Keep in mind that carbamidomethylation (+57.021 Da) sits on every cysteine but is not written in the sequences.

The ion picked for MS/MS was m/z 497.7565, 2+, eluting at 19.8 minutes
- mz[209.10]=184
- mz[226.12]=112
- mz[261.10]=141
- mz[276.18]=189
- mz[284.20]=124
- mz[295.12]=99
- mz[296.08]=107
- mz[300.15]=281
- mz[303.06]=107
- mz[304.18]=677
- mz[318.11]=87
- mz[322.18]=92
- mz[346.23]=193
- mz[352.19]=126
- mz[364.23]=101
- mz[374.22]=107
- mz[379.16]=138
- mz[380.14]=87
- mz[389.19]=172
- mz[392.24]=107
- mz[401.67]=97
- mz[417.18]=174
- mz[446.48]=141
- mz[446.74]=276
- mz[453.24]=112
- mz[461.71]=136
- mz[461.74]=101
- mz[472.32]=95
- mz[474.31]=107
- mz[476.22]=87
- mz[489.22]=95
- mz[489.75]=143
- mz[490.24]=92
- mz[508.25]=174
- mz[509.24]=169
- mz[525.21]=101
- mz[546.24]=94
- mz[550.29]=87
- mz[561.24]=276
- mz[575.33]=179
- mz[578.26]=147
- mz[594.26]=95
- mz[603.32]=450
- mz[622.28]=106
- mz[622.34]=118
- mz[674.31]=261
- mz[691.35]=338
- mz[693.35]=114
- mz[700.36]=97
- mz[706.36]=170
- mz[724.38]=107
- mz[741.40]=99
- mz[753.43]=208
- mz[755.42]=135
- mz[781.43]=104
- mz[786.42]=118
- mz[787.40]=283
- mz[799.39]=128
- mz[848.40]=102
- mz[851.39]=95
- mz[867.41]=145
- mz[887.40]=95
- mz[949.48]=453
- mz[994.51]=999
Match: unknown

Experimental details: Taxonomy: Caulobacter vibrioides NA1000. Sample conditions: strain: NA1000; material: whole cells. Peptides were produced with trypsin as the protease. Note that the instrument was timsTOF Pro.